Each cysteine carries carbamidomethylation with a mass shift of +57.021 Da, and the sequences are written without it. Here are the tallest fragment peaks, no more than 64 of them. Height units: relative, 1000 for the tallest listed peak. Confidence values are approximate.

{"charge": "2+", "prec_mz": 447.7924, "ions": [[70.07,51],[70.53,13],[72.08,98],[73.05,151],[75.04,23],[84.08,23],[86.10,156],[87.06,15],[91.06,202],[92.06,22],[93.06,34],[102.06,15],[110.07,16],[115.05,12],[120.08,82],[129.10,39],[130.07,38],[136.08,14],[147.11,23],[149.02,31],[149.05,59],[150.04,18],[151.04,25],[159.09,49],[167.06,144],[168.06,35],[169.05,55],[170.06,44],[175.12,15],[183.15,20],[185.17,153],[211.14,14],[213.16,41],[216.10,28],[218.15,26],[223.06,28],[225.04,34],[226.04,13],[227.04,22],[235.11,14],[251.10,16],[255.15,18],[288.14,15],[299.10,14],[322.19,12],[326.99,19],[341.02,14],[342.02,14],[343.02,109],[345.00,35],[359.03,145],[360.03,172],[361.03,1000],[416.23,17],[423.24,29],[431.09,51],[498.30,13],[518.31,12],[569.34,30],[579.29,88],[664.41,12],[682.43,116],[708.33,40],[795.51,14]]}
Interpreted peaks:
72.08 immonium V
84.08 immonium K-NH3
86.10 immonium L/I
110.07 immonium H
129.10 y1-H2O
147.11 y1
185.17 a2
213.16 b2
498.30 y4
569.34 y5
664.41 y6-H2O
682.43 y6
795.51 y7
Leading candidate: VILAHTIK [more likely than not, 80%]

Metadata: The sample originates from Enterobacter cloacae. Recorded for this sample: strain: ATCC 23355; material: cell lysate; extract: streptavidin enrichment of click-labelled proteins. Cleavage enzyme: trypsin. MS instrument: Q Exactive Plus. Peaks come from MaxQuant's processed lists, in which most multiply charged fragments are given as 1+.